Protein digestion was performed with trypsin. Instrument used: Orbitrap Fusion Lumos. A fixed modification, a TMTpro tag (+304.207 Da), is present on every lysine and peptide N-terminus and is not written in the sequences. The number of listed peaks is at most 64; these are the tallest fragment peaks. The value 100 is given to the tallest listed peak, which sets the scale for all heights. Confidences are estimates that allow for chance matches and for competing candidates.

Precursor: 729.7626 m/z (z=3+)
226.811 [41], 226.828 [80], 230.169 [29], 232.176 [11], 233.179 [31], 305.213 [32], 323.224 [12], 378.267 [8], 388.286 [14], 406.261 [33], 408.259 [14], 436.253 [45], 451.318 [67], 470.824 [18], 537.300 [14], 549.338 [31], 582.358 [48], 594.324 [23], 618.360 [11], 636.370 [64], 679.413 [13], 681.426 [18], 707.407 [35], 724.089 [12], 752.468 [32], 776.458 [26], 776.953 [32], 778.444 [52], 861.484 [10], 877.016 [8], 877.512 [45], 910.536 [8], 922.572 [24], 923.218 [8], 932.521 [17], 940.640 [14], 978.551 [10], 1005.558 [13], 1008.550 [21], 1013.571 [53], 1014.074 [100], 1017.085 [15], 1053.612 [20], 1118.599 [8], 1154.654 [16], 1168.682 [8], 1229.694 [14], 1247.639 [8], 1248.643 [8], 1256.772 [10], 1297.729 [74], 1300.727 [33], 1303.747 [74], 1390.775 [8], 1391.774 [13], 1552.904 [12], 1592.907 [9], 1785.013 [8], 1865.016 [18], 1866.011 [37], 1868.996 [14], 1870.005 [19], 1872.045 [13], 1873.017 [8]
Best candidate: MLSPQAWEGKK (99%)
Modified residues: only the fixed ones; Explained intensity: 26%; Backbone bonds with an ion: 8 of 10; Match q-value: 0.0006; Source protein: Probable cytochrome C-type biogenesis protein (Bd1606, Q6MMM1); Residues the ladder does not order: P4-Q5, G9-K10
Fragment annotation:
whole tag 305.213
a1 408.259
b1 436.253
y1 451.318
y3++ 470.824
b2 549.338
b3-H2O 618.360
b3 636.370
precursor-NH3+++ 724.089
y8++ 776.458
y8++ 13C 776.953
b5 861.484
b6 932.521
y3 940.640
b7 1118.599
b8 1247.639
b8 13C 1248.643